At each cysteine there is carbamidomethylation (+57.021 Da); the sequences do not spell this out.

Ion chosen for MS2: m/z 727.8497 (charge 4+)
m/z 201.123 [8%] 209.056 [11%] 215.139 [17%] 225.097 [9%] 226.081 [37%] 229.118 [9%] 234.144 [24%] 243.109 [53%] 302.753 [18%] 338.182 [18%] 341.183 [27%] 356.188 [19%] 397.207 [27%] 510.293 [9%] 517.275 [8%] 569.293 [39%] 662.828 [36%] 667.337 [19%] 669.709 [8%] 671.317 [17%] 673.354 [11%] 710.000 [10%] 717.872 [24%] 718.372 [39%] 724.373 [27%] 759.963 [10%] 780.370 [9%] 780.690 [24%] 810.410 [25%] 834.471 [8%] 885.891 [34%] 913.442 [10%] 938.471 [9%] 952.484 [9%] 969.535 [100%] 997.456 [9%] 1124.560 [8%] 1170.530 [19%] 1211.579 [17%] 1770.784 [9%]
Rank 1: NQLTLPDKLDPSDEMSWQHYLYSK
P(correct): 99%
Modifications: none | Theoretical neutral mass: 2907.3749 Da | Intensity explained: 47% | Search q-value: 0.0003 | From protein: Ryanodine receptor (RyR, Q24498) | Position in protein: 3667-3690 | Neutral mass: 2907.370 Da
Ions assigned:
  225.097 b2-H2O
  226.081 b2-NH3
  234.144 y2
  243.109 b2
  338.182 b3-H2O
  341.183 int. PDK
  356.188 b3
  397.207 y3
  510.293 y4
  569.293 int. PDKLD
  673.354 y5
  780.370 y19+++
  810.410 y6
  885.891 y14++
  938.471 y7
  1124.560 y8
  1211.579 y9
  1770.784 y14

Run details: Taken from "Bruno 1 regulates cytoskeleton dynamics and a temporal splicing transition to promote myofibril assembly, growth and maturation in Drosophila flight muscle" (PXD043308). Organism of origin: Drosophila melanogaster. The sample: material: flight muscle. Digestion was done with trypsin. Measured on Q Exactive HF (HCD).